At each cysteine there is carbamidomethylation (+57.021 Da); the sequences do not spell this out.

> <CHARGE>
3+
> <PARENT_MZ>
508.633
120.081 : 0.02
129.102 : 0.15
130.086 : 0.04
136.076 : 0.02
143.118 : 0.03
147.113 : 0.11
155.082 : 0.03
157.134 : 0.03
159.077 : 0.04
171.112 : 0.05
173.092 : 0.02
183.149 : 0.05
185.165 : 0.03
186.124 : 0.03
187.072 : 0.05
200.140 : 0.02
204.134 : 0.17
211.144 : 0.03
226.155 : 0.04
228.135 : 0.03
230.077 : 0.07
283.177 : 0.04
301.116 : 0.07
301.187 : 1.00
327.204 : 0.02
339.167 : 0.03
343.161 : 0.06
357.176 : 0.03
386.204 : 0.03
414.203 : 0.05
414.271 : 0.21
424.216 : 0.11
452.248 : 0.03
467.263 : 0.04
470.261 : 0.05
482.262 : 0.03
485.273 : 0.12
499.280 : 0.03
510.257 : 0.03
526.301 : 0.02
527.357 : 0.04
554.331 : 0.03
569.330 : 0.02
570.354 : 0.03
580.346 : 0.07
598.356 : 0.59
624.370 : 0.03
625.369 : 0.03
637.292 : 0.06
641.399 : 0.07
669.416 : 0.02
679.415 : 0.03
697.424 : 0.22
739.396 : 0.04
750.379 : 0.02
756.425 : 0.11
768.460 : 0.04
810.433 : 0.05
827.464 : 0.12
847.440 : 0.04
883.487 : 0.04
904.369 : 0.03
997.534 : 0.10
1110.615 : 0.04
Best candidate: KPTGTLVADNLLPGK 0.99
Mods: none | Molecular formula: C68H118N18O21 | Intensity explained: 85% | Backbone bonds with an ion: 12 of 14 | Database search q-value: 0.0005 | Taxon: Burkholderia thailandensis | Neutral mass: 1522.877 Da | Residues whose order the peaks leave open: K1-P2, G4-T5
Fragment matches: 129.102 [y1-H2O], 130.086 [y1-NH3], 143.118 [int. VA-CO], 147.113 [y1], 155.082 [int. PG], 159.077 [int. TG], 171.112 [int. VA], 183.149 [int. LP-CO], 186.124 [y2-H2O], 187.072 [int. AD], 200.140 [int. NL-CO], 204.134 [y2], 211.144 [int. LP], 226.155 [b2], 228.135 [int. NL], 230.077 [int. DN], 283.177 [y3-H2O], 301.116 [int. ADN], 301.187 [y3], 327.204 [b3], 343.161 [int. DNL], 357.176 [int. PTGT], 414.271 [y4], 467.263 [b5-H2O], 470.261 [int. PTGTL], 485.273 [b5], 527.357 [y5], 569.330 [int. PTGTLV], 580.346 [b6-H2O], 598.356 [b6], 624.370 [y6-NH3], 641.399 [y6], 679.415 [b7-H2O], 697.424 [b7], 739.396 [y7-NH3], 756.425 [y7], 768.460 [b8], 810.433 [y8-NH3], 827.464 [y8], 883.487 [b9], 997.534 [b10], 1110.615 [b11]

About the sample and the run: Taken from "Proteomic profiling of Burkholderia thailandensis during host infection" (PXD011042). The study's record names Homo sapiens and Burkholderia thailandensis. The study applies BONCAT labelling (azidonorleucine incorporated through an engineered methionyl-tRNA synthetase, then biotin click chemistry and streptavidin enrichment) to Burkholderia thailandensis. It profiles the bacterial proteome during infection of A549 human lung epithelial cells and compares it with bacterial monoculture in LB. Input lysates and enriched eluates were analysed, with three biological replicates per condition for the quantitative comparison. Sample conditions: extract: total lysate (input); fraction: gel band 9. Proteolysis: trypsin. Instrument of acquisition: Q Exactive.